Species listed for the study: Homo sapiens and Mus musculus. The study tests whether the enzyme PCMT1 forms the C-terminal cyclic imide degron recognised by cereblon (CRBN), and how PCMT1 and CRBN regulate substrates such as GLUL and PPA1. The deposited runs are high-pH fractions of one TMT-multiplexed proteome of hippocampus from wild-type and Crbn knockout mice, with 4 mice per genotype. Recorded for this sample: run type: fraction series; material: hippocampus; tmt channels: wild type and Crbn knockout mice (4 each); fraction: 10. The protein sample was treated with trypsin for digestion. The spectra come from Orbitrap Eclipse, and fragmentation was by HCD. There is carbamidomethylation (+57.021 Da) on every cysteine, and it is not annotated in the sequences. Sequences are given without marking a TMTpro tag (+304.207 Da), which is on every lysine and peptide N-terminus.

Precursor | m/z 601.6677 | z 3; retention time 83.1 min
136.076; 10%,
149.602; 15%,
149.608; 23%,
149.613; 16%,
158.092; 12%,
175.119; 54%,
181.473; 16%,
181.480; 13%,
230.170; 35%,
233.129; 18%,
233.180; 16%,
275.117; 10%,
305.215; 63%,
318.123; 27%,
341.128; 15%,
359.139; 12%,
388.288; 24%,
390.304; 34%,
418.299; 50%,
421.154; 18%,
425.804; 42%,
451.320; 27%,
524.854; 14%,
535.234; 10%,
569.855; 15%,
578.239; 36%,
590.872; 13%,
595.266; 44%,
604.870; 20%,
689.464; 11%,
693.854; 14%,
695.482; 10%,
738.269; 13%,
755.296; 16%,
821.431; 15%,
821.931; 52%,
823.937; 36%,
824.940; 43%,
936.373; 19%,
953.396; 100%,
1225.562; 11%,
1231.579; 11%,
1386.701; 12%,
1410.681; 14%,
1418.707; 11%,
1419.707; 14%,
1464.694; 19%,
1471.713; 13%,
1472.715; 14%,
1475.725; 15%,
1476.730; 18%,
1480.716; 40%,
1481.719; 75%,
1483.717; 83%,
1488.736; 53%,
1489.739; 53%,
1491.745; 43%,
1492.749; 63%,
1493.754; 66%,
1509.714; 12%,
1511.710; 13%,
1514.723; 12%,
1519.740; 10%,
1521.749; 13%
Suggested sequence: IKPTCPYCR
Match confidence: 0.99
Mods: only the fixed ones; Matched intensity: 35%; Cleavages seen: 5 of 8; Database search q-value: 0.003; Neutral mass: 1801.981 Da; Residues whose order the peaks leave open: P3-T4, P6-C8
Peak identities: Y immonium at 136.076; y1-NH3 at 158.092; y1 at 175.119; tag ion at 305.215; y2-NH3 at 318.123; internal-PTC-H2O at 341.128; internal-PTC at 359.139; a1 at 390.304; b1 at 418.299; internal-CPY at 421.154; b2++ at 425.804; b4++ at 524.854; y4-NH3 at 578.239; y4 at 595.266; b5++ at 604.870; y5-NH3 at 738.269; y5 at 755.296; y7-NH3 at 936.373; y7 at 953.396